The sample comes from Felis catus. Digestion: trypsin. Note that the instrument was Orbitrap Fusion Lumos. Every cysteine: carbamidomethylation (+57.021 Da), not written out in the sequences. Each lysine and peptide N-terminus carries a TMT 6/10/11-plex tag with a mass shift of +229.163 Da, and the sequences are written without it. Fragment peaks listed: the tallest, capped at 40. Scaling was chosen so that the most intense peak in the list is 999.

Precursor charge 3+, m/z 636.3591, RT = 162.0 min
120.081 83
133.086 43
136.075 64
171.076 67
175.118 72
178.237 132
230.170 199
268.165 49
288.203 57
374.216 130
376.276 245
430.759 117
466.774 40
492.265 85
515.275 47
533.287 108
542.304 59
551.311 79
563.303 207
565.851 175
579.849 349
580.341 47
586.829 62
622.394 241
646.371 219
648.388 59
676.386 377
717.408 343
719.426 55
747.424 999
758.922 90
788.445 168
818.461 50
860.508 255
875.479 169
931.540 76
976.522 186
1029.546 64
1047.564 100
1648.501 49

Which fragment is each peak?
120.08 [F immonium], 175.12 [y(1)], 230.17 [whole tag], 288.20 [y(2)], 492.27 [b(2)], 515.28 [y(10)-H2O²⁺], 533.29 [y(4)], 563.30 [b(3)], 646.37 [y(5)], 648.39 [a(4)], 676.39 [b(4)], 717.41 [y(6)], 719.43 [a(5)], 747.42 [b(5)], 788.45 [y(7)], 860.51 [b(6)], 875.48 [y(8)], 931.54 [b(7)], 976.52 [y(9)], 1029.55 [y(10)-H2O], 1047.56 [y(10)]

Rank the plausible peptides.
1. FDALALATSAALMNIR (confidence 99%)

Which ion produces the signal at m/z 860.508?
m/z 860.508 is b(6): the first 6 residues (FDALAL), charge 1+.

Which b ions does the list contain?
b2, b3, b4, b5, b6 and b7.